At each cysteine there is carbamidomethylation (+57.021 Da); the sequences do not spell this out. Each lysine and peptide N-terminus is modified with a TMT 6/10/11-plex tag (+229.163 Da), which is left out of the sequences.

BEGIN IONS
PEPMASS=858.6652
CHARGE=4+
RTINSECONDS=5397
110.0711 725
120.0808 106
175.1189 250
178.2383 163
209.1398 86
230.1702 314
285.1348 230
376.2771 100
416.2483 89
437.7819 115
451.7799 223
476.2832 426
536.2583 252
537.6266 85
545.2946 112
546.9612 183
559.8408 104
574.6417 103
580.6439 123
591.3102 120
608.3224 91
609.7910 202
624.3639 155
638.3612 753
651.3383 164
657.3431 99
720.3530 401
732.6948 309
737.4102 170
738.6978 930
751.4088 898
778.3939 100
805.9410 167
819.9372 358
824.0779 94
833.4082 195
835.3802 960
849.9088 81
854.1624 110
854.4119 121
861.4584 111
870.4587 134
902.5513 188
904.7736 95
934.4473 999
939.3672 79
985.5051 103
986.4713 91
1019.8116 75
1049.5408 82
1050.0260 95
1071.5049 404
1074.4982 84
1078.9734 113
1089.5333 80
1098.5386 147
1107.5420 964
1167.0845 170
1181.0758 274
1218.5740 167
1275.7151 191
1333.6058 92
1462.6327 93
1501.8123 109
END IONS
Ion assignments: 175.1189 y1 +R, 476.2832 y4 +TTV, 591.3102 y5 +D, 720.3530 y6 +E, 835.3802 y7 +D, 934.4473 y8 +V, 1071.5049 y9 +H, 536.2583 y9^2+, 1218.5740 y10 +F, 609.7910 y10^2+, 1333.6058 y11 +D, 1462.6327 y12 +E, 1078.9734 y18^2+, 416.2483 b1 +W, 545.2946 b2 +E, 902.5513 b3 +K, 451.7799 b3^2+, 1275.7151 b6 +PFE, 638.3612 b6^2+, 1501.8123 b8 +PE, 751.4088 b8^2+, 819.9372 b9^2+ +H, 546.9612 b9^3+, 870.4587 b10^2+ +T, 580.6439 b10^3+, 985.5051 b12^2+ +TE, 657.3431 b12^3+, 1050.0260 b13^2+ +E, 1107.5420 b14^2+ +D, 738.6978 b14^3+, 1181.0758 b15^2+ +F, 833.4082 b16^3+ +H, 904.7736 b18^3+ +VD, 1019.8116 b21^3+ +EDT, 861.4584 b10-H2O^2+, 1098.5386 b14-H2O^2+, 854.1624 prec-H2O^4+, 854.4119 prec-NH3^4+, 285.1348 int FH, 110.0711 imm. H, 120.0808 imm. F, 230.1702 tag ion
Possible peptides: {"WEKPFEPEHTTEEDFHVDEDTTVR": "high"}
Chemical formula: C147[13C]8H225N35[15N]2O51
Monoisotopic mass: 3430.6359 Da
Protein: Serpin domain-containing protein (SERPINA4, A0ABI7Y024)
Location: 285-308
Taxon: Felis catus
Measured neutral mass: 3430.632 Da
Order not shown by the fragments: P4-E6, P7-E8, T11-E12, T22-V23

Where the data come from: The material is from Felis catus. Sample details: material: kidney medulla. Proteins were subjected to digestion with trypsin. MS/MS acquired on Orbitrap Fusion Lumos.